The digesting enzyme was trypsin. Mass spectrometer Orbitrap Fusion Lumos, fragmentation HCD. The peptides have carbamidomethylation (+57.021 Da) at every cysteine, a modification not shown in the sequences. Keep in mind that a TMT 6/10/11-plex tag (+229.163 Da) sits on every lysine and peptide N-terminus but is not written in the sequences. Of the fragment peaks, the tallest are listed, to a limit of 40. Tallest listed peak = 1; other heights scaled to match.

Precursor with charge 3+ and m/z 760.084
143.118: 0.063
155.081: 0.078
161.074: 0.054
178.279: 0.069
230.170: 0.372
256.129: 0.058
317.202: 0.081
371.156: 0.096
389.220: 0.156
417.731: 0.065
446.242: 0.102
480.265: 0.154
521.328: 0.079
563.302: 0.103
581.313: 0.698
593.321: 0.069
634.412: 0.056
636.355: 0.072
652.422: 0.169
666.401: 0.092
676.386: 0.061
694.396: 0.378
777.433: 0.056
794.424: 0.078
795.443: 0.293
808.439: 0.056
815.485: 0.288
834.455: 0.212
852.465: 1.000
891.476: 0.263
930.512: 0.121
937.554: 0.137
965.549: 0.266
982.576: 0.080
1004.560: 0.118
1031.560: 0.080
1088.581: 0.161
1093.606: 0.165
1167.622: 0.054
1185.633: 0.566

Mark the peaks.
652.422 is y3, 815.485 is y4, 930.512 is y5, 1031.560 is y6, 1088.581 is y7, 1185.633 is y8, 593.321 is y8^2, 317.202 is b1, 480.265 is b2, 581.313 is b3, 694.396 is b4, 795.443 is b5, 852.465 is b6, 965.549 is b7, 1093.606 is b8, 634.412 is y3-H2O, 1167.622 is y8-H2O, 891.476 is y14-NH3^2, 563.302 is b3-H2O, 676.386 is b4-H2O, 777.433 is b5-H2O, 834.455 is b6-H2O, 666.401 is a4, 937.554 is a7, 155.081 is PG internal, 256.129 is PGT internal, 371.156 is PGTD internal, 521.328 is YK internal, 636.355 is DYK internal, 230.170 is tag ion

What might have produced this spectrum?
SYTITGLQPGTDYKIY
Estimated confidence: almost certain

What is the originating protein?
Fibronectin (FN1, Q28275, Canis lupus), residues 1816 to 1831 (shared; other genes: 2).

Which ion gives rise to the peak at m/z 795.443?
Identity of m/z 795.443: b5 - the first 5 residues (SYTIT), charge 1+.

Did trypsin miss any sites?
Yes; the enzyme missed 1, after K14.